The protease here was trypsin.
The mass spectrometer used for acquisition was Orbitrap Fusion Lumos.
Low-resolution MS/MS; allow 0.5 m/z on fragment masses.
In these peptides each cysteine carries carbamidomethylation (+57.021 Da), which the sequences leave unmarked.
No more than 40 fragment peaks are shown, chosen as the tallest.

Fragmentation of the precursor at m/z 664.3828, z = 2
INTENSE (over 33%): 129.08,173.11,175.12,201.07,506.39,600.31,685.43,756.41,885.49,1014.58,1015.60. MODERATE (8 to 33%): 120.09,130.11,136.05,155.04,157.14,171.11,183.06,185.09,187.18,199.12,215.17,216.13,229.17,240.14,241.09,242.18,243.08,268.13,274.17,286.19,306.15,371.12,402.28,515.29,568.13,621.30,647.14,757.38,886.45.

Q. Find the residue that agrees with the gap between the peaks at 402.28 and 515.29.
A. The spacing comes out at 113.01. That corresponds to leucine or isoleucine (L/I), residue mass 113.08.

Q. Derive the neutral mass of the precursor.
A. Taking the proton mass 1.00728 off the m/z and then multiplying by 2 gives 1326.751 Da.

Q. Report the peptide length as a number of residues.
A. 12 residues.

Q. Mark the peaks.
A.
* 175.12 = y1
* 1014.58 = y9
* 201.07 = b2
* 885.49 = y8
* 685.43 = y6
* 756.41 = y7
* 173.11 = a2
* 600.31 = y11 2+
* 1015.60 = y9 iso1
* 515.29 = y4
* 886.45 = y8 iso1
* 757.38 = y7 iso1
* 286.19 = a3 or y2-NH3
* 183.06 = b2-H2O
* 402.28 = y3
* 157.14 = y1-H2O

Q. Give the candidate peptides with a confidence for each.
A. EAIEEAGLIVKR [confident, 99%]

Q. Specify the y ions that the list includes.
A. y1, y3, y4, y6, y7, y8, y9 and y11.